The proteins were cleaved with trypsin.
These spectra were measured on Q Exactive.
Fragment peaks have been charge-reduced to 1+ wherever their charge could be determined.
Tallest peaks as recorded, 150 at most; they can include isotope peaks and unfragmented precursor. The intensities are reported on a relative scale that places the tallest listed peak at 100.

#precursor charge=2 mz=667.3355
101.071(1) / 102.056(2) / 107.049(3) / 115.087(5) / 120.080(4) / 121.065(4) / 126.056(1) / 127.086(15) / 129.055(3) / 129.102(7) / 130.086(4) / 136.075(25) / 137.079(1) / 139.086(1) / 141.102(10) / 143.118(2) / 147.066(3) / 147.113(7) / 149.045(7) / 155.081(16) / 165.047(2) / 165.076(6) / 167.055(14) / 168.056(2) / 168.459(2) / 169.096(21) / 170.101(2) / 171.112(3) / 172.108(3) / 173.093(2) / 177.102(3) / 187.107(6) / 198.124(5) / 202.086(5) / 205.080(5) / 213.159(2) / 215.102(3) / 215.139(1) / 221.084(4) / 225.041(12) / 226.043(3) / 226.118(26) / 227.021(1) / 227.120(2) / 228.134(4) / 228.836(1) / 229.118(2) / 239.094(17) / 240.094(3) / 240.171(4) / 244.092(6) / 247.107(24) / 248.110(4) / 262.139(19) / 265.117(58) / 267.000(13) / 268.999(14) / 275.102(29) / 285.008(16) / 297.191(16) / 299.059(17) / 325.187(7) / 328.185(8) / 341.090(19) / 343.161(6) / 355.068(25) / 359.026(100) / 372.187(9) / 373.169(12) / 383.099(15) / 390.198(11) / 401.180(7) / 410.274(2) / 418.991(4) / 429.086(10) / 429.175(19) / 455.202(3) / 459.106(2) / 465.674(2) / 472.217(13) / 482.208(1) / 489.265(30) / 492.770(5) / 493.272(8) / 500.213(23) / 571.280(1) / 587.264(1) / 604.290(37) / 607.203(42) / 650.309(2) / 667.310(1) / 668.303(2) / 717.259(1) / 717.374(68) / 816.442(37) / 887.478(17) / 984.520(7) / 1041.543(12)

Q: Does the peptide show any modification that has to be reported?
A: No, none.

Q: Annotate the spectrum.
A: 147.113 [y1 +K]; 262.139 [y2 +D]; 604.290 [y5 +NVE]; 717.374 [y6 +I]; 816.442 [y7 +V]; 887.478 [y8 +A]; 492.770 [y9^2 +P]; 1041.543 [y10 +G]; 129.102 [y1-H2O]; 130.086 [y1-NH3]; 373.169 [y3-H2O]; 587.264 [y5-NH3]; 275.102 [b2-H2O]; 429.175 [b4-H2O]; 500.213 [b5-H2O]; 102.056 [a1]; 265.117 [a2]; 226.118 [int(GPA)]; 325.187 [int(GPAV)]; 343.161 [int(NVE)]; 136.075 [immonium Y]; 137.079 [immonium Y+i]; 227.120 [int(GPA)+i]

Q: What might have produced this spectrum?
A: EYGPAVINVEDK 99%

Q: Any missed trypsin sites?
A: It has none.

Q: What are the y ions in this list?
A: y1, y2, y5, y6, y7, y8, y9 and y10.

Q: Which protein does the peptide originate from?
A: GMP synthase [glutamine-hydrolyzing] (DASC09_029500, A0AAV5QM50, Saccharomycopsis crataegensis), residues 110 to 121.

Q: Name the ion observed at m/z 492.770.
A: m/z 492.770 is assigned as y9^2, that is, the last 9 residues (PAVINVEDK), charge 2+.